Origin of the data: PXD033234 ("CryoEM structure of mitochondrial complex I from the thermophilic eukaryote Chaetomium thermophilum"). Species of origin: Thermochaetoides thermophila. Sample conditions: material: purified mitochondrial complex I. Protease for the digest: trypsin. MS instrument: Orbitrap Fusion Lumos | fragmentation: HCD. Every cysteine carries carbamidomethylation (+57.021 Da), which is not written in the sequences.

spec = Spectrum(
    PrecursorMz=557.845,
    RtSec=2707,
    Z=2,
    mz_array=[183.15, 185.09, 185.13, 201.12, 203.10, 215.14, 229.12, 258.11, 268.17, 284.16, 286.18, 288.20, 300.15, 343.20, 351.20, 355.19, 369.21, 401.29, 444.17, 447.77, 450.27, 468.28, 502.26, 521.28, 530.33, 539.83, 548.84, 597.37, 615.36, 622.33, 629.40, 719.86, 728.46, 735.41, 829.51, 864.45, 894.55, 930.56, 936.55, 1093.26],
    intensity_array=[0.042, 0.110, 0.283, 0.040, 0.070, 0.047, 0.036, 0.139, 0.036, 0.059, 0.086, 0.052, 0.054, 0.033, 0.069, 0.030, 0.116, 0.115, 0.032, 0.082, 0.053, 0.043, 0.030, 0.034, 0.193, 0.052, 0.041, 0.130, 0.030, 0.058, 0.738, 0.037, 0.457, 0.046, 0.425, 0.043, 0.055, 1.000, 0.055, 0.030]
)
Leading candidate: AITTVVELLR
ID confidence: high
Modified residues: none | Theoretical neutral mass: 1113.6758 Da | Explained intensity: 77% | Bonds covered: 7 of 9 | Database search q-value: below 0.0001 | From protein: Transmembrane GTPase-like protein (CTHT_0026580, G0S6K9) | Protein positions: 150-159 | Protein's organism: Chaetomium thermophilum | Residues whose order the peaks leave open: A1-I2, L9-R10
Fragment matches: 288.20 y2, 401.29 y3, 530.33 y4, 629.40 y5, 728.46 y6, 829.51 y7, 930.56 y8, 185.13 b2, 286.18 b3, 268.17 b3-H2O, 369.21 b4-H2O, 468.28 b5-H2O, 548.84 precursor-H2O++, 185.09 internal TT-H2O, 201.12 internal TV, 203.10 internal TT, 215.14 internal IT, 229.12 internal VE